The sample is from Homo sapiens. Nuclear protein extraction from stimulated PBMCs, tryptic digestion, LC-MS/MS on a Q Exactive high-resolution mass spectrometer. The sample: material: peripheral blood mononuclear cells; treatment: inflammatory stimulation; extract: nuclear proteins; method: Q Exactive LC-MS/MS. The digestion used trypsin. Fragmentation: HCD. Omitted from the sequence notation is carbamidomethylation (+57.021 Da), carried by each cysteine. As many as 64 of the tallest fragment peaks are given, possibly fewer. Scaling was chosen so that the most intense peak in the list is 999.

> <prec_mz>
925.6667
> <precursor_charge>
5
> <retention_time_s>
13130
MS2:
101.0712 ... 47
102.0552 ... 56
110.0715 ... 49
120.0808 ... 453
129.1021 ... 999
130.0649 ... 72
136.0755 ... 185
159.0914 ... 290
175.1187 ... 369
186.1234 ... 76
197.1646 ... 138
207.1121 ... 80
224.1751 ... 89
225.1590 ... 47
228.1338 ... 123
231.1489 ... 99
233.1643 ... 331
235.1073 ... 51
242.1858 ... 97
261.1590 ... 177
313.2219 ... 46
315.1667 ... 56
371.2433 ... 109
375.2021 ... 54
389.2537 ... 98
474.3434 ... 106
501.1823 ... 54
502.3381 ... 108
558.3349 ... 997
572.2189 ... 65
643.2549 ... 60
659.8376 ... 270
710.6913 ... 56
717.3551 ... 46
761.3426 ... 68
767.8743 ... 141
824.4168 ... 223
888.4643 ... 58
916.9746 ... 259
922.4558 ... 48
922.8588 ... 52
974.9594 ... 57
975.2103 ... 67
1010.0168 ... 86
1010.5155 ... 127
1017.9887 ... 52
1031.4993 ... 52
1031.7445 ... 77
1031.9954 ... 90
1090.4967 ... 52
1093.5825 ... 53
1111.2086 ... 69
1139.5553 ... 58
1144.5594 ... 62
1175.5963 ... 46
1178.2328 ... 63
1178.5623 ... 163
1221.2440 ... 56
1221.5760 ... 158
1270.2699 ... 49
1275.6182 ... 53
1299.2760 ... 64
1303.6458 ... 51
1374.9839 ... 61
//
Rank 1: KLFIGGLSFETTEESLRNYYEQWGKLTDCVVMRDPASKR [0.90]
Modifications: only the fixed ones
Matched intensity: 70%
Bond coverage: 17 of 38
Residues whose order the peaks leave open: K1-L2, G5-L7, T12-Q22, C29-D34, P35-K38
Annotated peaks: 101.07 -> Q immonium, 102.06 -> E immonium, 120.08 -> F immonium, 136.08 -> Y immonium, 159.09 -> W immonium, 175.12 -> y1, 186.12 -> b3-18^2, 207.11 -> SF-28 internal, 224.18 -> b2-18, 225.16 -> b2-17, 228.13 -> IGG internal, 233.16 -> LF-28 internal, 235.11 -> SF internal, 242.19 -> b2, 261.16 -> LF internal, 315.17 -> GGLS internal, 371.24 -> b3-18, 375.20 -> FIGG internal, 389.25 -> b3, 474.34 -> a4, 502.34 -> b4, 558.33 -> y5, 659.84 -> y11^2, 717.36 -> y12^2, 767.87 -> y13^2, 824.42 -> y14^2, 888.46 -> y15^2, 916.97 -> y16^2, 1010.02 -> y17^2, 1010.52 -> y17^2 13C, 1144.56 -> y28^3, 1178.23 -> y29^3, 1178.56 -> y29^3 13C, 1221.24 -> y30^3, 1221.58 -> y30^3 13C, 1270.27 -> y31^3, 1299.28 -> y32^3, 1303.65 -> b22^2, 1374.98 -> y35^3